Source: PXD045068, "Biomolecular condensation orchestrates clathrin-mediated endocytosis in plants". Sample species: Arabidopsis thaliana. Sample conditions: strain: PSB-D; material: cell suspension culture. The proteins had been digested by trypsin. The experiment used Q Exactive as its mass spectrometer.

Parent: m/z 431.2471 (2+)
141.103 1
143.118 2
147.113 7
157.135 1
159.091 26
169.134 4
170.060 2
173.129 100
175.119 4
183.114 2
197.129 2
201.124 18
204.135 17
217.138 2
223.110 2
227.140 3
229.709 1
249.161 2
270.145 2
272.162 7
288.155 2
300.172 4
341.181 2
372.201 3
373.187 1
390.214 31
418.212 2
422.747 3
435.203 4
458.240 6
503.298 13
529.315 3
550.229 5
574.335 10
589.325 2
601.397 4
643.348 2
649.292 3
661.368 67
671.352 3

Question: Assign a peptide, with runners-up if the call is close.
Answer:
1. SLSALWGK 90%

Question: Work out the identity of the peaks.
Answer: 147.113 y1; 159.091 imm W; 173.129 a2; 183.114 b2-H2O; 201.124 b2; 204.135 y2; 270.145 b3-H2O; 272.162 internal-LSA; 288.155 b3; 300.172 internal-LW; 341.181 b4-H2O; 372.201 y3-H2O; 373.187 y3-NH3; 390.214 y3; 458.240 internal-SALW; 503.298 y4; 574.335 y5; 661.368 y6

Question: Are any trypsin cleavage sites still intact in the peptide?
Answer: No missed sites.

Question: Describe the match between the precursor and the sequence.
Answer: The m/z should be 431.2451 in theory, so the error is +4.7 ppm.

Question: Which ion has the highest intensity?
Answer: m/z 173.129: a2, the first 2 residues (SL), charge 1+, minus CO.

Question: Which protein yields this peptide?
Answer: Eukaryotic translation initiation factor 3 subunit E (TIF3E1, Q9C5Z3), residues 167 to 174.